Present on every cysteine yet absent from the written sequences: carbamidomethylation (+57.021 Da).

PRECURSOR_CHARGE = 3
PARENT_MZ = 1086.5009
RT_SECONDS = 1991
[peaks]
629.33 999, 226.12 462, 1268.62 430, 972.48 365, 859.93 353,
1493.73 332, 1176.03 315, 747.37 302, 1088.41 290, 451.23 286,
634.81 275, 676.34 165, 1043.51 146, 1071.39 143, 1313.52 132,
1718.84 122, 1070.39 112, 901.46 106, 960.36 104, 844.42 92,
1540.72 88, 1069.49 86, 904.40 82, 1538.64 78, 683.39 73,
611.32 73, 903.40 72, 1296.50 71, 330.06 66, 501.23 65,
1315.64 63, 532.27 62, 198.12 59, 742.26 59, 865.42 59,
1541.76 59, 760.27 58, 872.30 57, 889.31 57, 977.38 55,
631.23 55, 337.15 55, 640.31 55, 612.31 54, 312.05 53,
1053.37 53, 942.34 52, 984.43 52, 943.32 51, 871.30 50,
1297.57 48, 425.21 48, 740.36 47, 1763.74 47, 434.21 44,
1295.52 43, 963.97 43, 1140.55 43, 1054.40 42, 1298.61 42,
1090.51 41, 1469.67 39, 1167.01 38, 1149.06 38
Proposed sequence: DGGGENTEEAQPQPQPQPQPQAQSQPPSSNK at M+1
Posterior probability: 0.90
Not ruled out: nothing close
Modifications: none
Molecular formula: C133H206N42O54
From protein: Serine/threonine-protein phosphatase 2A 56 kDa regulatory subunit delta isoform (PPP2R5D, Q14738)
Species: Homo sapiens
Order taken from the database: D1-T7, P12-Q13, P14-Q15, P16-Q17, P18-Q19, P20-Q21, S24-Q25, P27-K31
Interpreted peaks: 629.33 -> y6+ | 226.12 -> internal-QP | 1268.62 -> y12+ | 972.48 -> y9+ | 859.93 -> y16++ | 1493.73 -> y14+ | 747.37 -> y14++ | 1088.41 -> b11+ | 451.23 -> internal-QPQP | 634.81 -> y12++ | 676.34 -> internal-PQPQPQ | 1043.51 -> y10+ | 1071.39 -> b11-NH3+ | 1313.52 -> b13+ | 1718.84 -> y16+ | 1070.39 -> b11-H2O+ | 960.36 -> b10+ | 844.42 -> y8+ | 1538.64 -> b15+ | 611.32 -> y6-H2O+ | 1296.50 -> b13-NH3+ | 532.27 -> y5+ | 198.12 -> internal-QP-CO | 742.26 -> b8-H2O+ | 760.27 -> b8+ | 872.30 -> b9-NH3+ | 889.31 -> b9+ | 631.23 -> b7+ | 640.31 -> internal-PQAQSQ | 942.34 -> b10-H2O+ | 943.32 -> b10-NH3+ | 871.30 -> b9-H2O+ | 425.21 -> internal-AQPQ | 740.36 -> y7-NH3+ | 1763.74 -> b17+ | 1295.52 -> b13-H2O+ | 963.97 -> y18-NH3++ | 1140.55 -> y21-NH3++ | 1149.06 -> y21++

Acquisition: The material is from Homo sapiens. Conditions of this sample: run type: fraction series; material: cell lysate tryptic digest; method: 2D SCX-RP UHPLC-MS/MS, short gradients; fraction: SCX flow-through. Protein digestion was performed with trypsin. Spectra were acquired by HCD fragmentation.